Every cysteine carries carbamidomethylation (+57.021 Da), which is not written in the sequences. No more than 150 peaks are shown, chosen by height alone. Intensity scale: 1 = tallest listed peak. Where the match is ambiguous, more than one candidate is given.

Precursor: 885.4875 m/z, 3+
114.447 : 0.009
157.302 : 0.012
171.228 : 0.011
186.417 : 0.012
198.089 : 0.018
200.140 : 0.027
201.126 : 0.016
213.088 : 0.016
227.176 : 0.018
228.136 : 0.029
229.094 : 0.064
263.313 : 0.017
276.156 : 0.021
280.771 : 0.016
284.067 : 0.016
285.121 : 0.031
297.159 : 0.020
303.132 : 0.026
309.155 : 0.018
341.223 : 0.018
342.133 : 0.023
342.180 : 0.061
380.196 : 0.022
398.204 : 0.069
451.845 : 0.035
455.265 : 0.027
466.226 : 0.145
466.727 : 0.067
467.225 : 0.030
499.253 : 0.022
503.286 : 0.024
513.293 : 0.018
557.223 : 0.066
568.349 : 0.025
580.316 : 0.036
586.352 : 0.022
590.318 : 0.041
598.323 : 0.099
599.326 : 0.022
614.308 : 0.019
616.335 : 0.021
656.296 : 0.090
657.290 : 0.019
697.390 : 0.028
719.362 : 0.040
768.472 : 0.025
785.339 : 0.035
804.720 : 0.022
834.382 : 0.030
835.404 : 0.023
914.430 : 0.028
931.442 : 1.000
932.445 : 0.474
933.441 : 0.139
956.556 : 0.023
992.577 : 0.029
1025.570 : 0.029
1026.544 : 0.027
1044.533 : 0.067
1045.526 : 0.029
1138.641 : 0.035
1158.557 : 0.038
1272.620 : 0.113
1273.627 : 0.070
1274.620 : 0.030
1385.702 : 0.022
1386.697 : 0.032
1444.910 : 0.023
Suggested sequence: GSASLTVVQLSILINNIPDESQVEK (confidence 99%)
Modifications: none
Elemental formula: C115H196N30O41
Precursor mass error: +8.8 ppm
Interpreted peaks:
m/z 198.089: b3-18
m/z 200.140: internal-VQ-28
m/z 201.126: internal-SL
m/z 213.088: internal-PD
m/z 227.176: internal-IL
m/z 228.136: internal-VQ
m/z 229.094: internal-NN
m/z 276.156: y2
m/z 285.121: b4-18
m/z 303.132: b4
m/z 341.223: internal-VQL
m/z 342.133: internal-PDE
m/z 342.180: internal-INN
m/z 398.204: b5-18
m/z 455.265: internal-LINN
m/z 466.226: y8^2+
m/z 466.727: y8^2+ 13C
m/z 467.225: y8^2+ 13C2
m/z 499.253: b6-18
m/z 503.286: y4
m/z 557.223: internal-PDESQ
m/z 590.318: y5
m/z 598.323: b7-18
m/z 599.326: b7-18 13C
m/z 616.335: b7
m/z 656.296: internal-PDESQV
m/z 697.390: b8-18
m/z 719.362: y6
m/z 834.382: y7
m/z 931.442: y8
m/z 932.445: y8 13C
m/z 933.441: y8 13C2
m/z 956.556: b10
m/z 1025.570: b11-18
m/z 1026.544: b11-17
m/z 1044.533: y9
m/z 1272.620: y11
m/z 1273.627: y11 13C
m/z 1274.620: y11 13C2
m/z 1385.702: y12
m/z 1386.697: y12 13C

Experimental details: The biological material was derived from Homo sapiens. Precursor fragmentation: HCD.